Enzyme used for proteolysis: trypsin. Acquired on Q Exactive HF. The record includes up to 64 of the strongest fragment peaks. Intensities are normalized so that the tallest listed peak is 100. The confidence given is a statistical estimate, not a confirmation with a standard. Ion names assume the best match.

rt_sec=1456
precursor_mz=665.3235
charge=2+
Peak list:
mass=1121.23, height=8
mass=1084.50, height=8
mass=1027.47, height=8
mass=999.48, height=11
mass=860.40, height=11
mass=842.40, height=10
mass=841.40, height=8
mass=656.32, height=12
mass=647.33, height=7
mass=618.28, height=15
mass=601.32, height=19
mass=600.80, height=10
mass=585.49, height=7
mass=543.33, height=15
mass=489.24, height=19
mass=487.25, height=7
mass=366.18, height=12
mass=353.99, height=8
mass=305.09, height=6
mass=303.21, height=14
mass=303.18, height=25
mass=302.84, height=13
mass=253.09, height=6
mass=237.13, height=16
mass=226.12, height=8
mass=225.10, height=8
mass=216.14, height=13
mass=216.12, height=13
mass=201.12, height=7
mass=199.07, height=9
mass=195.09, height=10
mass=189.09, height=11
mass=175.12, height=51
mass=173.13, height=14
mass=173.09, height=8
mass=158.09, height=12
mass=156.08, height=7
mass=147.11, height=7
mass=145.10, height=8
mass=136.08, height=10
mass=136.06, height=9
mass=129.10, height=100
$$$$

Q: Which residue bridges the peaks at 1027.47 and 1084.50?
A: A difference of 57.03 is observed; it matches glycine (G), residue mass 57.02.

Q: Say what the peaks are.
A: [(175.12, "y1"), (303.18, "y3"), (489.24, "y5"), (618.28, "y6"), (860.40, "y8"), (600.80, "y11^2"), (841.40, "b7"), (1027.47, "b9"), (1084.50, "b10"), (158.09, "y1-NH3"), (842.40, "y8-H2O"), (999.48, "y9-NH3"), (199.07, "b2-H2O"), (189.09, "a2"), (656.32, "precursor-H2O^2")]

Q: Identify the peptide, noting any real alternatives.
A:
#1 ESPREIEGEGAR: confident

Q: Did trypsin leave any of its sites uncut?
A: The chain stayed uncut after R4, which makes 1.

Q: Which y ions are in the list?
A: y1, y3, y5, y6, y8 and y11.

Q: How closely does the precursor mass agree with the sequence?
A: Since the calculated m/z is 665.3233, the error works out to +0.3 ppm.